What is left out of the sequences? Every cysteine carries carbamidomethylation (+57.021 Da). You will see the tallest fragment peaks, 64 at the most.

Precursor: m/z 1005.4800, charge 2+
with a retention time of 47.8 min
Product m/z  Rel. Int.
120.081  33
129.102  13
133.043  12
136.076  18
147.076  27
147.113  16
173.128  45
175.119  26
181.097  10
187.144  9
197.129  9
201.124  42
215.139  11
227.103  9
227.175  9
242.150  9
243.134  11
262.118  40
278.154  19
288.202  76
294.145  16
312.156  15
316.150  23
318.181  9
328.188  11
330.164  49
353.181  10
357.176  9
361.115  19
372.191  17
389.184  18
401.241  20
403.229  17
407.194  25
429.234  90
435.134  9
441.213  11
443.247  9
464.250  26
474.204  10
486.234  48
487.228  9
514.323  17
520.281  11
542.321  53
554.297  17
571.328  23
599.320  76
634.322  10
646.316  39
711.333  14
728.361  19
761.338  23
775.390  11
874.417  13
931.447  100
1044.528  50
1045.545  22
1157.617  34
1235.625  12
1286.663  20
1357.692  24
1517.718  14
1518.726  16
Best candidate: SLEYCAELLGLDQDDLR (prob. 99%)
Formula: C85H136N22O32S | Calculated mass: 2008.9412 Da | Explained intensity: 44% | Bond coverage: 14 of 16 | Protein: Unconventional myosin-VI (MYO6, Q9UM54) | Protein positions: 371-387 | Taxon: Homo sapiens | Precursor neutral mass: 2008.945 Da | Cleavage: one end was not made by the enzyme | Order taken from the database: S1-L2, Q13-D14
Identified fragments: y8 931.447 | y2 288.202 | y9 1044.528 | b3 330.164 | a2 173.128 | b2 201.124 | y5 646.316 | y10 1157.617 | y1 175.119 | y12 1357.692 | y6 761.338 | y11 1286.663 | internal-CAE 361.115 | imm. Y 136.076 | y3 403.229 | y13 M+1 1518.726 | b3-18 312.156 | y13 1517.718 | y7 874.417 | imm. C(cam) 133.043 | internal-CAEL 474.204 | internal-LDQ 357.176

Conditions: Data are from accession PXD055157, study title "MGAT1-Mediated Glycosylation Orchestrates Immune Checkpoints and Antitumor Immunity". Taxonomy: Homo sapiens. Recorded for this sample: strain: MDA-MB-468; material: cell lysate; extract: anti-Flag immunopurification, on-bead digest. Proteolytic enzyme: trypsin. Acquisition: HCD on Q Exactive Plus.